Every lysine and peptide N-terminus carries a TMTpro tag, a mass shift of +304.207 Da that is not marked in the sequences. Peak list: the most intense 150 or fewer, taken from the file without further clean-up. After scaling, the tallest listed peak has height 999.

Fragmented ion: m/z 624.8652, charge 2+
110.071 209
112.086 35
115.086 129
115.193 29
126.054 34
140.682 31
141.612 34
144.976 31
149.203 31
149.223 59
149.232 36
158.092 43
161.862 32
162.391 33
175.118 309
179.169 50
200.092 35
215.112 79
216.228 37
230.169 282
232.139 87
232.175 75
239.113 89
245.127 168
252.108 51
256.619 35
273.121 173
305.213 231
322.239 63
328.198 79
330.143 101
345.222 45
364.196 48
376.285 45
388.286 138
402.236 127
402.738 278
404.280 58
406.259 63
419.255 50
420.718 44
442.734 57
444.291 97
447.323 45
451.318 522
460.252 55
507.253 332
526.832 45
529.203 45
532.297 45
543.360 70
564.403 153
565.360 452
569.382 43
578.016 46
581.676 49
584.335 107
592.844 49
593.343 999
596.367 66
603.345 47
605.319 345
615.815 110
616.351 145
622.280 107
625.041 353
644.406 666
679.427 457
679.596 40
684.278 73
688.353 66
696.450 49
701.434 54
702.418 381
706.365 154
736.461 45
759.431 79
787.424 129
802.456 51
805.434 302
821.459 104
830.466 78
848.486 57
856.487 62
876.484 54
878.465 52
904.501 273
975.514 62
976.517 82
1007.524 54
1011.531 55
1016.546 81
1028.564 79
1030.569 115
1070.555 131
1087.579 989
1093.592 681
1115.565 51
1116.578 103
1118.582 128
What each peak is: 175.118 y1 | 232.139 y2 | 345.222 y3 | 444.291 y4 | 543.360 y5 | 830.466 y8 | 419.255 b1 | 706.365 b4 | 805.434 b5 | 904.501 b6 | 158.092 y1-NH3 | 215.112 y2-NH3 | 328.198 y3-NH3 | 688.353 b4-H2O | 787.424 b5-H2O | 616.351 precursor-NH3++ | 112.086 imm(R-NH3) | 305.213 cleaved tag
Leading candidate: NSP[Oxidation]SVVIGR
Certainty: speculative, 35%
Other candidates: another sequence or form - fair, 65%
Neutral mass: 1247.716 Da

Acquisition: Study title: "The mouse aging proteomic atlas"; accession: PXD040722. This one is from Mus musculus. Digestion protease: trypsin. The peptides were measured on Orbitrap Fusion Lumos.